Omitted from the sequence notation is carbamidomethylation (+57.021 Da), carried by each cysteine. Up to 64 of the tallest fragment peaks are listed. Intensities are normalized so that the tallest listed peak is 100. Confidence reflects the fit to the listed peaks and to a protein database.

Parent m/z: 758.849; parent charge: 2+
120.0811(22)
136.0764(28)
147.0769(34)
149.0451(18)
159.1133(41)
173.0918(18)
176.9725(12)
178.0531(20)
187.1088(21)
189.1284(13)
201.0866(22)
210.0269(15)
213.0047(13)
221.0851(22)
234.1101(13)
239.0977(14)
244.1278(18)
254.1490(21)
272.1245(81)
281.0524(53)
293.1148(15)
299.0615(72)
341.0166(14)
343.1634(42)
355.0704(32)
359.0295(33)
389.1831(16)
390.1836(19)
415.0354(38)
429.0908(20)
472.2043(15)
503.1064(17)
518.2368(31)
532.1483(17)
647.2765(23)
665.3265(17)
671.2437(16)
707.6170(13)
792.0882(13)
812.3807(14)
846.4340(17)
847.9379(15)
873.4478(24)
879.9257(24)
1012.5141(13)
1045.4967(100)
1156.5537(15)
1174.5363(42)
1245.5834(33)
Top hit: GDVAEGDLIEHFSQ, 99%
Modifications: none
Theoretical neutral mass: 1515.6842 Da
Share of listed intensity explained: 38%
Bonds covered: 8 of 13
Taxon: Homo sapiens
Observed mass: 1515.683 Da
Termini: one end was not made by the enzyme
Peak annotations: 120.0811 = immonium F | 147.0769 = y1 | 234.1101 = y2 | 244.1278 = a3 | 272.1245 = b3 | 343.1634 = b4 | 472.2043 = b5 | 518.2368 = y4 | 647.2765 = y5 | 873.4478 = y7 | 1045.4967 = y9 | 1174.5363 = y10 | 1245.5834 = y11

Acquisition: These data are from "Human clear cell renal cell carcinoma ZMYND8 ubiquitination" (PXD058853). Species sampled: Homo sapiens. Digestion was done with trypsin. Source instrument: LTQ Orbitrap Elite. Fragment m/z values are singly charged equivalents where a charge could be assigned, and as recorded otherwise.